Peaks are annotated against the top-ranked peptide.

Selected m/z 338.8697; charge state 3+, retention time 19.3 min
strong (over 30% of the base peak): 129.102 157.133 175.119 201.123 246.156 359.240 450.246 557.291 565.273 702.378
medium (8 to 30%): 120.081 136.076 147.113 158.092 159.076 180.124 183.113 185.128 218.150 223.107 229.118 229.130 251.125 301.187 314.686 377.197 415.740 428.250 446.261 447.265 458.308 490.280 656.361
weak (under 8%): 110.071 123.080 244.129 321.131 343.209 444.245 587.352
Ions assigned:
m/z 175.119: y1
m/z 246.156: y2
m/z 359.240: y3
m/z 180.124: y3++
m/z 458.308: y4
m/z 587.352: y5
m/z 702.378: y6
m/z 415.740: y7++
m/z 185.128: b2
m/z 428.250: b4
m/z 557.291: b5
m/z 656.361: b6
m/z 158.092: y1-NH3
m/z 229.130: y2-NH3
m/z 157.133: a2
m/z 201.123: EV-CO internal
m/z 229.118: EV internal
m/z 244.129: KD internal
Peptide call: ALKDEVIAR, 99%
Monoisotopic mass: 1013.5869 Da | Explained intensity: 58% | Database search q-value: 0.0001 | Precursor neutral mass: 1013.587 Da | Order taken from the database: A1-L2

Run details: Peptides were generated by digestion with trypsin. The mass spectrometer used was Orbitrap Exploris 480, with HCD as the fragmentation method.